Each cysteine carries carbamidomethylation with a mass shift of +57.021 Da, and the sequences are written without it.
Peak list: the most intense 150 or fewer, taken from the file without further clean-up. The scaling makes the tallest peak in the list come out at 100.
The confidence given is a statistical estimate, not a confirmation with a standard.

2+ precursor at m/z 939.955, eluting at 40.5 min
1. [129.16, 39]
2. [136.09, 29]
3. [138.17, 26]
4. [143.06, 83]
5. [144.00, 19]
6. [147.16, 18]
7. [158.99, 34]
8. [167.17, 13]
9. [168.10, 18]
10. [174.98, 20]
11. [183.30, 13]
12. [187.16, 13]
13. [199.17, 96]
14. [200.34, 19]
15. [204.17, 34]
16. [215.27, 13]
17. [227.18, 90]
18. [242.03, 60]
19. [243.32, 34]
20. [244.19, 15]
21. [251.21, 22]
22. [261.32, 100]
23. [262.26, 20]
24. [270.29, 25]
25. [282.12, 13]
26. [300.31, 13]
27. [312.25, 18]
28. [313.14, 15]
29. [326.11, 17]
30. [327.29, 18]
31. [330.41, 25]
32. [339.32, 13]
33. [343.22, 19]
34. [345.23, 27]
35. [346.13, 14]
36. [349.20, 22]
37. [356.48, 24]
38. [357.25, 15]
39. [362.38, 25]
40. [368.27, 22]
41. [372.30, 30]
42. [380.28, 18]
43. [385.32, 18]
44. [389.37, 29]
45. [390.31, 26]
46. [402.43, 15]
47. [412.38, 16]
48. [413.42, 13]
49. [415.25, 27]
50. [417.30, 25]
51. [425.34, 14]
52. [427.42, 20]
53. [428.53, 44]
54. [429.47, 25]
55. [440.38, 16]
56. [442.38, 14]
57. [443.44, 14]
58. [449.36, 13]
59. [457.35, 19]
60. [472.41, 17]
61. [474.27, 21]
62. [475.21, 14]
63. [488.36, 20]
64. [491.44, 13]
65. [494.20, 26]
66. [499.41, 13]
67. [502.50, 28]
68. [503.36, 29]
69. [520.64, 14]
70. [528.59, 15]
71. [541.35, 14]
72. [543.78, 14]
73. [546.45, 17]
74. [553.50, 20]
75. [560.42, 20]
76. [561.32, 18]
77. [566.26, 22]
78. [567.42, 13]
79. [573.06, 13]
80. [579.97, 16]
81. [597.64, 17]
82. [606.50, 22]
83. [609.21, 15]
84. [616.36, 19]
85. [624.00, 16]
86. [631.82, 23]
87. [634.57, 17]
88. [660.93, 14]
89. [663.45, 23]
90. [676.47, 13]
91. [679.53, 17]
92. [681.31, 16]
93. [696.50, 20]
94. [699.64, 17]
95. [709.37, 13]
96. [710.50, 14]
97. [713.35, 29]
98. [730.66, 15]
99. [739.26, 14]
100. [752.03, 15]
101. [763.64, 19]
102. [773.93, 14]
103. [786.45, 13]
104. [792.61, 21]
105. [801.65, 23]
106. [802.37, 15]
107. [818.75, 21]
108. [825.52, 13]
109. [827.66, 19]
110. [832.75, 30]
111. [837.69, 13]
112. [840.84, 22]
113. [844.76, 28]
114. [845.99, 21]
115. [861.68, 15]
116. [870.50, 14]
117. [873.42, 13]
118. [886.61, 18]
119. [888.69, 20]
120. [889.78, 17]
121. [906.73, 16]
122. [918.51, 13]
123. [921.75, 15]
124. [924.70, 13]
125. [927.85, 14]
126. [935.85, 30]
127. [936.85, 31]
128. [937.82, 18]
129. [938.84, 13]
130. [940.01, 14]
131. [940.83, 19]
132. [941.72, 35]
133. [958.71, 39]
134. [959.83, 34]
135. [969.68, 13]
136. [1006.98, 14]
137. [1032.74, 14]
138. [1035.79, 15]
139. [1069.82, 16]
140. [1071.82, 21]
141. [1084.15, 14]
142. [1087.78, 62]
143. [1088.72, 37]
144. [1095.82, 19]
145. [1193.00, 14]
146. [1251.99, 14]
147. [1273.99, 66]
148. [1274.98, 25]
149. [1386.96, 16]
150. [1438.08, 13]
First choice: ILESYWENNNNLQGGK (99%)
Mods: none
Elemental formula: C82H123N23O28
Monoisotopic mass: 1877.8908 Da
Backbone bonds with an ion: 14 of 15
Observed mass: 1877.895 Da
Order not shown by the fragments: none
Peak annotations: y3 261.32, a2 199.17, b2 227.18, y11 1273.99, y10 1087.78, y1-H2O 129.16, y9 958.71, y10 isotope 1088.72, y3-H2O 243.32, y2 204.17, immonium W 158.99, immonium Y 136.09, y4 389.37, y5 502.50, y8 844.76, y11 isotope 1274.98, b3 356.48, b5 606.50, b6 792.61, y6 616.36, y1 147.16, y7 730.66, b8 1035.79, b7 921.75, b4 443.44, b4-H2O 425.34

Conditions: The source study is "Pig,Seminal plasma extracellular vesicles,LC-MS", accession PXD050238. The material is from Sus scrofa domesticus. Conditions of this sample: strain: Yorkshire; material: seminal plasma extracellular vesicles; extract: ultracentrifugation-isolated vesicles, urea lysis, FASP trypsin digest. Protease for the digest: trypsin. The spectra come from Orbitrap Fusion, and fragmentation was by HCD. Fragments were measured at unit resolution, so match them within 0.5 m/z.